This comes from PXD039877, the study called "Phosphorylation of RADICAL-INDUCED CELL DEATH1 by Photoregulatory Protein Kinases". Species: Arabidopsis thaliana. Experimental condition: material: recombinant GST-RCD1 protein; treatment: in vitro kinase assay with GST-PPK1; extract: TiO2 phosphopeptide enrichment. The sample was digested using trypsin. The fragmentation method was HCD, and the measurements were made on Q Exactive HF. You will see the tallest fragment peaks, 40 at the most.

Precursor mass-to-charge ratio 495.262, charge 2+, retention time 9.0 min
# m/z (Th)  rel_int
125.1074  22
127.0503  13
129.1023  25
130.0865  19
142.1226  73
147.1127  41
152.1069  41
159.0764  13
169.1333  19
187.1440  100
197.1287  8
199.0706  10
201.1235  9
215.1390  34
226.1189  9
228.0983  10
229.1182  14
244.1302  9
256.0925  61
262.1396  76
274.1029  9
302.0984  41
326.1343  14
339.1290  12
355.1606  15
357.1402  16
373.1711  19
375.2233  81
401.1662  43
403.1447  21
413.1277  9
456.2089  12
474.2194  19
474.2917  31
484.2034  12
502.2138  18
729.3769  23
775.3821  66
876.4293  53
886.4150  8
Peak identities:
  129.1023 y1-H2O
  130.0865 y1-NH3
  147.1127 y1
  159.0764 int TG
  187.1440 a2
  197.1287 b2-H2O
  201.1235 int EV-CO
  215.1390 b2
  229.1182 int EV
  244.1302 y2-H2O
  256.0925 int TGS[Formyl]-H2O
  262.1396 y2
  274.1029 int TGS[Formyl]
  302.0984 int GS[Formyl]E
  375.2233 y3
  401.1662 int GS[Formyl]EV
  403.1447 int TGS[Formyl]E
  474.2917 y4
  775.3821 y7
  876.4293 y8
Sequence: LTGS[Formyl]EVLDK, 85%
Mods: formylation on S4; Formula: C42H72N10O17; Calculated monoisotopic mass: 988.5077 Da; Matched intensity: 67%; Bond coverage: 6 of 8; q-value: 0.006